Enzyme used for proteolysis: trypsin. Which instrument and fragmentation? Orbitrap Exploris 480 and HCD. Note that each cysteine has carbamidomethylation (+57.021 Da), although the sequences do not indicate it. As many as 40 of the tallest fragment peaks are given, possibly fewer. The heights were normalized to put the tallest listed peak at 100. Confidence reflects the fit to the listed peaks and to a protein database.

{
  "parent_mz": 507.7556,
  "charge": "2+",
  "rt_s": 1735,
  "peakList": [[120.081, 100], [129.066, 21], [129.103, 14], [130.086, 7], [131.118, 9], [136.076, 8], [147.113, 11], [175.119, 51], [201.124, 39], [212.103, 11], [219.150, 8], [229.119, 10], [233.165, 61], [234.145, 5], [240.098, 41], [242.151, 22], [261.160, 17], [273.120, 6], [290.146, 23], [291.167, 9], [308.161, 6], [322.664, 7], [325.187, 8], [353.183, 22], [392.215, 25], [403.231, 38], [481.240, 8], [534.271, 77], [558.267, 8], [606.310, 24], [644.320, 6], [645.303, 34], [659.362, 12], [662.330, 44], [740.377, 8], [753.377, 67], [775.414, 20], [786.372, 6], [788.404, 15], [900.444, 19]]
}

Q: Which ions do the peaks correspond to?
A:
y1: 175.119
y2: 290.146
y3: 403.231
y4: 534.271
y5: 662.330
y6: 775.414
b2: 240.098
b3: 353.183
b4: 481.240
y2-NH3: 273.120
y5-H2O: 644.320
y5-NH3: 645.303
y5-H2O++: 322.664
a2: 212.103
a3: 325.187
internal LD-CO: 201.124
internal LD: 229.119
internal QL: 242.151

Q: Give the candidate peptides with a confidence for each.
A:
#1 [Gln->pyro-Glu]-QQLQMLDR (prob. 99%)
Likely interfering peptide: LFFVDTGSK/2 at m/z 507.27, with y1 147.113, y2 234.145, b2 261.160, y3 291.167, y4 392.215, y6 606.310, y7 753.377, y8 900.444